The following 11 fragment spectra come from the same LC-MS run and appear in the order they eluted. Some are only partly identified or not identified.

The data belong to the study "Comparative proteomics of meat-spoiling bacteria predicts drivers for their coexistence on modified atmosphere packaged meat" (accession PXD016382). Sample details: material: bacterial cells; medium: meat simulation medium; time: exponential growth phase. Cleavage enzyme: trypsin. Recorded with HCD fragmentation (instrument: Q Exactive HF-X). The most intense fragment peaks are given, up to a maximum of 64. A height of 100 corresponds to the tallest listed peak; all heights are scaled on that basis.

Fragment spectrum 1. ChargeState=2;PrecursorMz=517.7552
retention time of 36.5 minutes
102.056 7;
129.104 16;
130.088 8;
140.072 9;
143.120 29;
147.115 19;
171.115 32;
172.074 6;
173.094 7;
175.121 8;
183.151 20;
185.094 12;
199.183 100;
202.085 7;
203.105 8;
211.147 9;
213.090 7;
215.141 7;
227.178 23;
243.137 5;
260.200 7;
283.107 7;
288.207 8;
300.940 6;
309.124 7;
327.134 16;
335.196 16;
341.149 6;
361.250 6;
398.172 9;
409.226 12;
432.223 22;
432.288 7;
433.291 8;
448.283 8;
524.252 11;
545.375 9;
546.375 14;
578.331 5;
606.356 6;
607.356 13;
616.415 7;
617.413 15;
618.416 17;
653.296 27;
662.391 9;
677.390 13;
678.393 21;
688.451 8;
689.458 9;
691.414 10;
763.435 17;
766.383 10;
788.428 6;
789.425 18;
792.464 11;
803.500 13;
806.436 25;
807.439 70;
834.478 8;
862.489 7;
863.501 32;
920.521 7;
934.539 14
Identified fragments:
m/z 175.121: y1+ +R
m/z 409.226: y3+ +SF
m/z 524.252: y4+ +N(+0.98)
m/z 653.296: y5+ +E
m/z 766.383: y6+ +I
m/z 432.223: y7++ +P
m/z 172.074: b2+ +GN
m/z 102.056: immonium E
Ranked matches:
  GNPIEN(+0.98)SFR (strong, 90%)
Matched intensity: 11%
Residues whose order the peaks leave open: G1-N2, S7-F8

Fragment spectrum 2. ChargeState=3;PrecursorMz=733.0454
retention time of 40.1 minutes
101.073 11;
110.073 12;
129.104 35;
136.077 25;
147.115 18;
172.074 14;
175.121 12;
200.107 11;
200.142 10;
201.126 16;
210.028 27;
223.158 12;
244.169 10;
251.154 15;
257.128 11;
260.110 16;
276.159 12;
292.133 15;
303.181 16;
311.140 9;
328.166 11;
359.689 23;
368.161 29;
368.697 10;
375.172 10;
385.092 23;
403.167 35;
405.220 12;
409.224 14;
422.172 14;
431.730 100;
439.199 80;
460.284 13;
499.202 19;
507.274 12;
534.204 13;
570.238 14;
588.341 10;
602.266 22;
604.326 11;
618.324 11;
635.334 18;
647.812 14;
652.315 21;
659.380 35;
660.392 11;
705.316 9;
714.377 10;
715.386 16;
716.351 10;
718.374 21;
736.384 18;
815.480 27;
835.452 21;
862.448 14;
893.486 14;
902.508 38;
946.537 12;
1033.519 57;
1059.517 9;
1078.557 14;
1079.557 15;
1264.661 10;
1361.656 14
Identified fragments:
m/z 147.115: y1+ +K
m/z 276.159: y2+ +E
m/z 460.284: y4+ +AI
m/z 588.341: y5+ +Q
m/z 659.380: y6+ +A
m/z 815.480: y8+ +GV
m/z 902.508: y9+ +S
m/z 251.154: b2+ +HI
m/z 507.274: b5+ +ANA
m/z 635.334: b6+ +Q
m/z 736.384: b7+ +T
m/z 368.697: b7++
m/z 835.452: b8+ +V
m/z 647.812: b12++
m/z 129.104: y1-H2O+
m/z 718.374: b7-H2O+
m/z 359.689: b7-H2O++
m/z 409.224: b8-H2O++
m/z 1033.519: b10-H2O+
m/z 223.158: a2+
m/z 257.128: int(ANA)
m/z 101.073: immonium Q
m/z 110.073: immonium H
Ranked matches:
  HIANAQTVTN(+0.98)NESGVAQAIEK isolated at M+1 (moderate, 80%)
  HIANAQTVTNN(+0.98)ESGVAQAIEK isolated at M+1 (very weak, 10%)
From protein: Cof-type HAD-IIB family hydrolase (KII88_08440, A0AB35G147)
Residues: 247-267

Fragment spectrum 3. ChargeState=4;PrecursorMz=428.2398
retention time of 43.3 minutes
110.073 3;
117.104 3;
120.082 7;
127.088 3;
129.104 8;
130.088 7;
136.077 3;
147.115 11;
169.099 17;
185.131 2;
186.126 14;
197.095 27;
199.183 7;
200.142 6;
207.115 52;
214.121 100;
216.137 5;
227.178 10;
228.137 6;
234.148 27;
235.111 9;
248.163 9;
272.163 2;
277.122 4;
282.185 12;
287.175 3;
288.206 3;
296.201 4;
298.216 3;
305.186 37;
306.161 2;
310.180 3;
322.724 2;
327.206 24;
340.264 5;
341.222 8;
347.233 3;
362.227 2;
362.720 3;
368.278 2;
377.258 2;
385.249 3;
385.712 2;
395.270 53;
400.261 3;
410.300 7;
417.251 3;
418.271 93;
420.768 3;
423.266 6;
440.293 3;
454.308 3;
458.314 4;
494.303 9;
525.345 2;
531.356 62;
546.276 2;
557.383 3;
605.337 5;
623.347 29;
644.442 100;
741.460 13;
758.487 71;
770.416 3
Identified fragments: no assignments
Ranked matches: no peptide assigned

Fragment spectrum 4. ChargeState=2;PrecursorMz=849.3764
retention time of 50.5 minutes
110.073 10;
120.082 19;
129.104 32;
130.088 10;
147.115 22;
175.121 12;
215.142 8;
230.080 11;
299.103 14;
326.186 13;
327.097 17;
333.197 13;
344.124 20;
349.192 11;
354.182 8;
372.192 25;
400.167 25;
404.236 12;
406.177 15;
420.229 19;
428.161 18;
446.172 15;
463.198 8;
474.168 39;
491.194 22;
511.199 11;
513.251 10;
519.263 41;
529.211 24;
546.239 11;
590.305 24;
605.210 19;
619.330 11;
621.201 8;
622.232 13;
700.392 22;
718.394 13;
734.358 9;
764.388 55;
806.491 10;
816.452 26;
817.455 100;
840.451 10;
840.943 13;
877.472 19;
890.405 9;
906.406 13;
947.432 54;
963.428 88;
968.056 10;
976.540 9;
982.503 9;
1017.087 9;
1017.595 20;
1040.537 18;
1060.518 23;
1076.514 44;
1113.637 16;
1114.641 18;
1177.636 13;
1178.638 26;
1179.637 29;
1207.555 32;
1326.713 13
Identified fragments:
m/z 147.115: y1+ +K
m/z 349.192: y2+ +W(+15.99)
m/z 420.229: y3+ +A
m/z 619.330: y5+ +AQ
m/z 734.358: y6+ +D
m/z 906.406: y8+ +GD
m/z 963.428: y9+ +G
m/z 1076.514: y10+ +I
m/z 1207.555: y11+ +M
m/z 230.080: b3+ +N(+0.98)GG
m/z 344.124: b4+ +N
m/z 491.194: b5+ +F
m/z 622.232: b6+ +M
m/z 129.104: y1-H2O+
m/z 130.088: y1-NH3+
m/z 327.097: b4-NH3+
m/z 474.168: b5-NH3+
m/z 605.210: b6-NH3+
m/z 463.198: a5+
m/z 120.082: immonium F
Ranked matches:
  N(+0.98)GGNFMIGGDDAQAW(+15.99)K (very strong, 99%)
Matched intensity: 35%
From protein: Decarboxylating 6-phosphogluconate dehydrogenase (gnd, A0AB35G114)
Residues: 131-146
Residues whose order the peaks leave open: N1-G3, G9-D10, A12-Q13

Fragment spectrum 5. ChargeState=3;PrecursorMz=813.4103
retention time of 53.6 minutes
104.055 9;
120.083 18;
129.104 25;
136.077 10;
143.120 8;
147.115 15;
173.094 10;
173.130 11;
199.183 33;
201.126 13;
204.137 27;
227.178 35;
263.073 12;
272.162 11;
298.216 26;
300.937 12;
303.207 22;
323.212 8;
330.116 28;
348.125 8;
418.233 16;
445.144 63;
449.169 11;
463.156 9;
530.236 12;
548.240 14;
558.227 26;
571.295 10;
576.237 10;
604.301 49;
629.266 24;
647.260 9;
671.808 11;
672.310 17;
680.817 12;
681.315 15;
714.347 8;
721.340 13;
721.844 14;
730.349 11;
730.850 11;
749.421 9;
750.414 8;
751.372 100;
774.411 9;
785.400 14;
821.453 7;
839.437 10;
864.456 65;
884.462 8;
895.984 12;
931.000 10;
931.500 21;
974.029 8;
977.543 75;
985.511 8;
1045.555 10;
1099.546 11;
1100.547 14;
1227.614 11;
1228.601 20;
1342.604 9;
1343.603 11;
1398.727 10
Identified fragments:
m/z 147.115: y1+ +K
m/z 204.137: y2+ +G
m/z 303.207: y3+ +V
m/z 418.233: y4+ +D
m/z 604.301: y6+ +GE
m/z 751.372: y7+ +F
m/z 864.456: y8+ +I
m/z 977.543: y9+ +L
m/z 839.437: y15++
m/z 895.984: y16++ +L
m/z 931.500: y17++ +A
m/z 1045.555: y19++ +DL
m/z 348.125: b3+ +EAM(+15.99)
m/z 463.156: b4+ +D
m/z 576.237: b5+ +L
m/z 681.315: b12++
m/z 730.850: b13++ +V
m/z 129.104: y1-H2O+
m/z 330.116: b3-H2O+
m/z 445.144: b4-H2O+
m/z 558.227: b5-H2O+
m/z 629.266: b6-H2O+
m/z 1343.603: b12-H2O+
m/z 672.310: b12-H2O++
m/z 721.844: b13-H2O++
m/z 173.094: a2+
m/z 199.183: int(LI-CO)
m/z 227.178: int(LI)
m/z 263.073: int(M(+15.99)D)
m/z 298.216: int(LAL)
m/z 449.169: int(FGED)
m/z 104.055: immonium M
m/z 120.083: immonium F
Ranked matches:
  EAM(+15.99)DLALEKDN(+0.98)NVLIFGEDVGK isolated at M+1 (weak, 45%)
  EAM(+15.99)DLALEKDNN(+0.98)VLIFGEDVGK isolated at M+1 (very weak, 35%)
  EAM(+15.99)DLALEKDNNVLIFGEDVGK isolated at M+2 (very weak, 10%)
Deamidation and a 13C precursor both add about 1 Da.

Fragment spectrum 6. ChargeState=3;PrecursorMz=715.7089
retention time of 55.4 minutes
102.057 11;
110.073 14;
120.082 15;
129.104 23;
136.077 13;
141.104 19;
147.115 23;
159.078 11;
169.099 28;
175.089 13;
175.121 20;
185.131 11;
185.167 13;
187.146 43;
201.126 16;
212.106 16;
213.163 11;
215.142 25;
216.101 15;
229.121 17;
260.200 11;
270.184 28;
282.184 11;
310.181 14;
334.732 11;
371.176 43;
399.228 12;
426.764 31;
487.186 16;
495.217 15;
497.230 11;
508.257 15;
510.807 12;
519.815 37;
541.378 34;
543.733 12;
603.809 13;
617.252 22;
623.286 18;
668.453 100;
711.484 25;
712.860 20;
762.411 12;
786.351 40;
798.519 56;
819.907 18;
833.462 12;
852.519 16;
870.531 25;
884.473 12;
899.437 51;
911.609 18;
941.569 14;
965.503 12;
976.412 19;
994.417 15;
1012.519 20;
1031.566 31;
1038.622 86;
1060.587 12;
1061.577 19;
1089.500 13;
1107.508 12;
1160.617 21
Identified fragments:
m/z 175.121: y1+ +R
m/z 668.453: y6+
m/z 334.732: y6++
m/z 870.531: y7+ +W(+15.99)
m/z 941.569: y8+ +A
m/z 1038.622: y9+ +P
m/z 519.815: y9++
m/z 994.417: b9+
m/z 1107.508: b10+ +I
m/z 976.412: b9-H2O+
m/z 1089.500: b10-H2O+
m/z 102.057: a1+
m/z 216.101: a2+
m/z 282.184: int(IPA)
m/z 371.176: int(PAW(+15.99))
m/z 136.077: immonium Y
Ranked matches:
  ENGKYEDGTIPAW(+15.99)PVIIAR (weak, 40%)

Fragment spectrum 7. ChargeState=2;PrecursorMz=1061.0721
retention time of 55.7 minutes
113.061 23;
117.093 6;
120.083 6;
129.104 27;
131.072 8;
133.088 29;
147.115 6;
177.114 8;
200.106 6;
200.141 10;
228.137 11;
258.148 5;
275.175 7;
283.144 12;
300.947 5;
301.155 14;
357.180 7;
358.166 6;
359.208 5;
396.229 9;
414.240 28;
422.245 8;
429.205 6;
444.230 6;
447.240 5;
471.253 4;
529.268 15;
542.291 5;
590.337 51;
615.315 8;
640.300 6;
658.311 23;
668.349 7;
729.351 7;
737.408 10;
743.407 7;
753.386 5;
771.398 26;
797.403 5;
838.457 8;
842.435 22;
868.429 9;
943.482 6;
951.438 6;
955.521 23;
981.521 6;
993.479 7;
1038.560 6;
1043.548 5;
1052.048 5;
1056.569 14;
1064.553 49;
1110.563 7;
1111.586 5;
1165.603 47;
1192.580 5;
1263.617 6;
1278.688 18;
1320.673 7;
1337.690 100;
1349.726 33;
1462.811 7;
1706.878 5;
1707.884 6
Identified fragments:
m/z 147.115: y1+ +K
m/z 275.175: y2+ +Q
m/z 422.245: y3+ +F
m/z 590.337: y5+ +PA
m/z 737.408: y6+ +F
m/z 838.457: y7+ +T
m/z 1064.553: y9+ +PE
m/z 1165.603: y10+ +T
m/z 1278.688: y11+ +I
m/z 1349.726: y12+ +A
m/z 1462.811: y13+ +I
m/z 1706.878: y15+ +DE
m/z 301.155: b3+ +DGK
m/z 414.240: b4+ +I
m/z 529.268: b5+ +D
m/z 658.311: b6+ +E
m/z 771.398: b7+ +I
m/z 842.435: b8+ +A
m/z 955.521: b9+ +I
m/z 1056.569: b10+ +T
m/z 129.104: y1-H2O+
m/z 258.148: y2-NH3+
m/z 283.144: b3-H2O+
m/z 396.229: b4-H2O+
m/z 640.300: b6-H2O+
m/z 753.386: b7-H2O+
m/z 1038.560: b10-H2O+
m/z 743.407: a7+
m/z 1052.048: parent-NH3++
m/z 358.166: int(IDE)
m/z 429.205: int(DEIA)
m/z 444.230: int(PAFQ)
m/z 471.253: int(IDEI)
m/z 120.083: immonium F
m/z 1707.884: y15+ 13C
Ranked matches:
  DGKIDEIAITPETFPAFQK isolated at M+1 (strong, 90%)
Matched intensity: 62%
From protein: Uncharacterized protein (KII88_03165, A0AB35FYK0)
Residues: 12-30
Residues whose order the peaks leave open: D1-K3, P11-E12, P15-A16

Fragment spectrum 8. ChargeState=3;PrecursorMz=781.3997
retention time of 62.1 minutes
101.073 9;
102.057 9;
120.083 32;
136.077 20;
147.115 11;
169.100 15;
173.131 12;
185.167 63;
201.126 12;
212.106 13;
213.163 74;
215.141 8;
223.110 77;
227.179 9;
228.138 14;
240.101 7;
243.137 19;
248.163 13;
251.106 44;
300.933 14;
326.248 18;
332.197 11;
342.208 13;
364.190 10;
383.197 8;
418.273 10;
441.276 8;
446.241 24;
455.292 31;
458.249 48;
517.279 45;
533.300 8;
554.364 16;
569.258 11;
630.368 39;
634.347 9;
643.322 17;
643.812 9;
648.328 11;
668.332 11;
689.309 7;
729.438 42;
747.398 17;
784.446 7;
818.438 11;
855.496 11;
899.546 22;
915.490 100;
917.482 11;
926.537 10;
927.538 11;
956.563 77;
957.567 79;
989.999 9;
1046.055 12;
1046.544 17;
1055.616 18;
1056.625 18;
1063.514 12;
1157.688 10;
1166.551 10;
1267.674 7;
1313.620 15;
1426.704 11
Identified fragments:
m/z 147.115: y1+ +K
m/z 248.163: y2+ +T
m/z 418.273: y4+ +AV
m/z 533.300: y5+ +D
m/z 648.328: y6+ +D
m/z 747.398: y7+ +V
m/z 818.438: y8+ +A
m/z 915.490: y9+ +P
m/z 458.249: y9++
m/z 251.106: b2+ +SY
m/z 364.190: b3+ +L
m/z 1166.551: b9+
m/z 1313.620: b10+ +F
m/z 1426.704: b11+ +L
m/z 201.126: y4-NH3++
m/z 223.110: a2+
m/z 383.197: int(PAVD)
m/z 101.073: immonium Q
m/z 102.057: immonium E
m/z 120.083: immonium F
m/z 136.077: immonium Y
Ranked matches:
  SYLNFFEHQFLPAVDDAVTK isolated at M+1 (very strong, 99%)
Matched intensity: 35%
From protein: Diadenylate cyclase (cdaA, A0AB35FY01)
Residues: 241-260
Residues whose order the peaks leave open: S1-Y2, N4-Q9, A17-V18

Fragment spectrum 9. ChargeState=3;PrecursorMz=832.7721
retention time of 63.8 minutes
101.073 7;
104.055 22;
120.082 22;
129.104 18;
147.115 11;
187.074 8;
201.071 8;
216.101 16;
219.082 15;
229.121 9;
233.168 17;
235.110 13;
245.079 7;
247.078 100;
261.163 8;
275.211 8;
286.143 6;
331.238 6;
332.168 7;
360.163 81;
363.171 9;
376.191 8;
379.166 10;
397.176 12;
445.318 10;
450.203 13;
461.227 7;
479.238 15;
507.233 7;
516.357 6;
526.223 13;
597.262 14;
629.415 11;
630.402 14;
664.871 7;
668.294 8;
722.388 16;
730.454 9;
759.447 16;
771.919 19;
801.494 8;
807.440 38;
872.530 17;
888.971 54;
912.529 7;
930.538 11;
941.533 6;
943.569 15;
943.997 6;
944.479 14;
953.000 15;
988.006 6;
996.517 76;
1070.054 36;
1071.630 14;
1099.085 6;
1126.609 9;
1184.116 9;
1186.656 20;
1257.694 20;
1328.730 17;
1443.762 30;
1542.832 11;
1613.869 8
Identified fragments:
m/z 147.115: y1+ +K
m/z 331.238: y3+ +AL
m/z 730.454: y8+
m/z 801.494: y9+ +A
m/z 930.538: y10+ +E
m/z 941.533: y19++
m/z 1099.085: y22++ +DEA
m/z 187.074: b2+ +EG
m/z 129.104: y1-H2O+
m/z 912.529: y10-H2O+
m/z 397.176: b4-H2O+
m/z 526.223: b5-H2O+
m/z 597.262: b6-H2O+
m/z 668.294: b7-H2O+
Ranked matches:
  EGLDEAAANELKET(-18.01)LEATGAAVALK (very weak, 15%)
  EGLDEAAANE(-18.01)LKETLEATGAAVALK (very weak, 10%)
  EGLDEAAANELKE(-18.01)TLEATGAAVALK (very weak, 10%)
Same sequence; the site is what is uncertain.

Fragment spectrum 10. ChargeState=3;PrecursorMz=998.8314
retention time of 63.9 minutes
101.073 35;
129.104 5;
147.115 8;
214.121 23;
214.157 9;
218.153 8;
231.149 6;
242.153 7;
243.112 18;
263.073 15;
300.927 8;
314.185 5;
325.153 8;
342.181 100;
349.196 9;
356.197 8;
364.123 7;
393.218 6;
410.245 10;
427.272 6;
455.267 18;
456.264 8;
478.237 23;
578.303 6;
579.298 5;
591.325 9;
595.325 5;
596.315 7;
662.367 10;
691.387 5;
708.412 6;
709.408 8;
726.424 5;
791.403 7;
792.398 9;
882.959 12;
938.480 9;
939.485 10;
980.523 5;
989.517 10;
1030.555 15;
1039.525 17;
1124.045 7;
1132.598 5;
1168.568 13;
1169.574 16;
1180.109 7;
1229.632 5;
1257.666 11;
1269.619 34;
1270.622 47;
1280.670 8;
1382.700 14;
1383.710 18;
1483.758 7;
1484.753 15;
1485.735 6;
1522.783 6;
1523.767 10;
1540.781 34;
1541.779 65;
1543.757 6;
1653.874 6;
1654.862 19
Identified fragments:
m/z 147.115: y1+ +K
m/z 1030.555: y10+
m/z 1180.109: y22++
m/z 1229.632: y23++ +V
m/z 263.073: b2+ +M(+15.99)D
m/z 364.123: b3+ +T
m/z 1168.568: b11+
m/z 129.104: y1-H2O+
m/z 1169.574: b11+ 13C
Ranked matches:
  M(+15.99)DTATVISGYLHDVVEDTPATLADVESK isolated at M+1 (weak, 60%)

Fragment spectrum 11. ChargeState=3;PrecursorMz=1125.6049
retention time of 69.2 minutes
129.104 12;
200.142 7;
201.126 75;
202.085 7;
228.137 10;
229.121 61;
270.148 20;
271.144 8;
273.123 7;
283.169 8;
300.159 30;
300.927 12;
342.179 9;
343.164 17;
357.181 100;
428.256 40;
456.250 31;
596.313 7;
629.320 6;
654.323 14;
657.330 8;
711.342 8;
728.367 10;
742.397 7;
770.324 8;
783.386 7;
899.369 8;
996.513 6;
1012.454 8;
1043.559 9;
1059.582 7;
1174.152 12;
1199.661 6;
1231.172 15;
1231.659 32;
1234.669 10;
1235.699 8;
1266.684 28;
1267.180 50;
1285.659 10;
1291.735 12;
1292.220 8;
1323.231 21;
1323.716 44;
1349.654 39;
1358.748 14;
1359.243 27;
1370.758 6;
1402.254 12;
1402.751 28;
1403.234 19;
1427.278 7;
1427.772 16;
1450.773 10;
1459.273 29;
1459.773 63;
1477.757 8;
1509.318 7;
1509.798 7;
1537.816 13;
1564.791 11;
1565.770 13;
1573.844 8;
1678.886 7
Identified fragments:
m/z 654.323: y6+
m/z 1349.654: y12+
m/z 1477.757: y13+ +K
m/z 1564.791: y14+ +S
m/z 1059.582: y19++
m/z 1231.172: y22++ +DVE
m/z 1266.684: y23++ +A
m/z 1323.231: y24++ +L
m/z 1358.748: y25++ +A
m/z 1402.254: y26++ +S
m/z 1459.273: y27++ +N
m/z 229.121: b2+ +DI
m/z 300.159: b3+ +A
m/z 357.181: b4+ +G
m/z 456.250: b5+ +V
m/z 657.330: b7+ +NS
m/z 728.367: b8+ +A
m/z 129.104: y1-H2O+
m/z 1285.659: y12-CH4SO+
m/z 1427.278: y27-CH4SO++
m/z 1450.773: y27-NH3++
m/z 711.342: b8-NH3+
m/z 1678.886: b17-NH3+
m/z 1174.152: b23-NH3++
m/z 201.126: a2+
m/z 428.256: a5+
m/z 200.142: int(NI-CO)
m/z 202.085: int(NS)
m/z 228.137: int(NI)
m/z 271.144: int(GVN)
m/z 273.123: int(NSA)
m/z 342.179: int(AGVN)
m/z 1267.180: y23++ 13C
m/z 1359.243: y25++ 13C
m/z 1402.751: y26++ 13C
m/z 1427.772: y27-CH4SO++ 13C
m/z 1459.773: y27++ 13C
Ranked matches:
  DIAGVNSALADVETILLLSKPENQNISSSM(+15.99)VK isolated at M+2 (very weak, 25%)
  DIAGVNSALADVETILLLSKPEN(+0.98)QNISSSM(+15.99)VK isolated at M+1 (very weak, 25%)
  DIAGVNSALADVETILLLSKPENQN(+0.98)ISSSM(+15.99)VK isolated at M+1 (very weak, 25%)
  DIAGVNSALADVETILLLSKPENQ(+0.98)NISSSM(+15.99)VK isolated at M+1 (very weak, 5%)
Deamidation and a 13C precursor both add about 1 Da.